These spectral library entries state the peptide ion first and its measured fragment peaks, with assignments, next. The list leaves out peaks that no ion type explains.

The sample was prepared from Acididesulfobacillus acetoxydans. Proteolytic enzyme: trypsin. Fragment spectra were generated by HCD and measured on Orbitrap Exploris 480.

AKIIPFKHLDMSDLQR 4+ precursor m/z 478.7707
104.05 58 immonium M
110.07 21 immonium H
120.08 33 immonium F
175.12 38 y1
200.14 52 b2
303.18 71 y2
313.23 35 b3
388.57 45 b10³⁺
388.91 45 b10³⁺ 13C
416.26 88 y3
426.32 22 b4
531.29 100 y4
582.35 39 b10²⁺
612.81 23 y10-H2O²⁺
618.32 80 y5
738.40 57 internal PFKHLD
749.37 22 y6
Certainty: 99%